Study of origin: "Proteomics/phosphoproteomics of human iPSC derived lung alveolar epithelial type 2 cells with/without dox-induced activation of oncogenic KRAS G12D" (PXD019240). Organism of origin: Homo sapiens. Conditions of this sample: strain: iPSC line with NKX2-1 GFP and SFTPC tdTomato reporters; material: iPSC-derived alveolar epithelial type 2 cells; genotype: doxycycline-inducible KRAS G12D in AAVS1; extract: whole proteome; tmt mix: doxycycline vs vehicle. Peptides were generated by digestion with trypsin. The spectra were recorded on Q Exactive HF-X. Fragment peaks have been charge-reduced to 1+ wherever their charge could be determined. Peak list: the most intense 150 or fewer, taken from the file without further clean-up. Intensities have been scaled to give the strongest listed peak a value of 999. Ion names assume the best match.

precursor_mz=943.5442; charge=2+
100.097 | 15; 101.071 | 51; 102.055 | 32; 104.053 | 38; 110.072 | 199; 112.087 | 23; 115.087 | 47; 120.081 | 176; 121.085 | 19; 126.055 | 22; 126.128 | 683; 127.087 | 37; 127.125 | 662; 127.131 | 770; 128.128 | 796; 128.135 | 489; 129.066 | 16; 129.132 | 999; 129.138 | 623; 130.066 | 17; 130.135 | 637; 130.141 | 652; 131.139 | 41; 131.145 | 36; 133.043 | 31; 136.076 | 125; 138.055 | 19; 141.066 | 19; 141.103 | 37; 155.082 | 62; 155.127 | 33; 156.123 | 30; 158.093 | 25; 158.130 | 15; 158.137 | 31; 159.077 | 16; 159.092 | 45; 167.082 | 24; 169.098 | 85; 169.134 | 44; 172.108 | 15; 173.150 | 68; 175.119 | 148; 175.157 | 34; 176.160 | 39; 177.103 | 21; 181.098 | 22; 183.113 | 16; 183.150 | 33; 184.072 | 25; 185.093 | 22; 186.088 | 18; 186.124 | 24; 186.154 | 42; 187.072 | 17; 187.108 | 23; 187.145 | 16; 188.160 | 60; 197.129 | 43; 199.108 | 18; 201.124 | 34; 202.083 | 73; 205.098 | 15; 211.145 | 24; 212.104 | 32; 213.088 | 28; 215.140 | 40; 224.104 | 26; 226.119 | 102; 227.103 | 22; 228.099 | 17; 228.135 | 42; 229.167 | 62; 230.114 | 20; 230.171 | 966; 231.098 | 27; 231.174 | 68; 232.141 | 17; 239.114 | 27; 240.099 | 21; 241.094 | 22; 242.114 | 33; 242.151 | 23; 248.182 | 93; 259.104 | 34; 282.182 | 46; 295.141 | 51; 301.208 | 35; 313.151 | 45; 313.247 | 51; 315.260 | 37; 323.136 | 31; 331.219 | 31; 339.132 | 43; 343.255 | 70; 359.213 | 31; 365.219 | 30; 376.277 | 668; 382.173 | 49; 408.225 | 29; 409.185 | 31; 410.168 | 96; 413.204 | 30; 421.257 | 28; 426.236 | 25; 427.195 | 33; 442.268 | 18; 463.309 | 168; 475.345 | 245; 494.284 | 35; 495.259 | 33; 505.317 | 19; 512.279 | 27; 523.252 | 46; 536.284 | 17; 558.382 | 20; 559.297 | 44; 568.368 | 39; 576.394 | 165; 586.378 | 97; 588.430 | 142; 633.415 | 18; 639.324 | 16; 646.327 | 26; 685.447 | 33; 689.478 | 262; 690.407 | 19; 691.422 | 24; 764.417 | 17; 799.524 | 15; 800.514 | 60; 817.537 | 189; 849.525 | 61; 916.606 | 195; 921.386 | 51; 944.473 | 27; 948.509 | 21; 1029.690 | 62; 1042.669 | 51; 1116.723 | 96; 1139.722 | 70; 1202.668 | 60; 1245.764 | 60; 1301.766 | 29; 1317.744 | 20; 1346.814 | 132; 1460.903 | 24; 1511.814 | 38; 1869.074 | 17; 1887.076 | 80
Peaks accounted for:
y1	376.28
y2	475.35
y3	588.43
y4	689.48
y5	817.54
y6	916.61
y7	1029.69
y8	1116.72
y9	1245.76
y10	1346.81
b2	202.08
b3	259.10
b5	427.20
y5-H2O	799.52
y5-NH3	800.51
b2-H2O	184.07
b3-H2O	241.09
b4-NH3	339.13
b5-H2O	409.19
b5-NH3	410.17
b6-NH3	523.25
internal-SGP-H2O	224.10
internal-GPA	226.12
internal-SGP	242.11
internal-PAL	282.18
internal-SGPA	313.15
internal-LVQT	442.27
immonium Q	101.07
immonium E	102.06
whole tag	230.17
reporter	126.13
reporter	127.13
reporter	127.13
reporter	128.13
reporter	128.14
reporter	129.13
reporter	129.14
reporter	130.14
reporter	130.14
reporter	131.14
reporter	131.15
whole tag+i	231.17
Best match: NSGPALTESLVQTLVK(tmt) (near certain, 99%)
Elemental formula: C80[13C]4H145N20[15N]O27
Calculated monoisotopic mass: 1885.0723 Da
Explained intensity: 70%
From protein: Cyclin-dependent kinase 12 (CDK12, Q9NYV4)
Species: Homo sapiens
Measured neutral mass: 1885.074 Da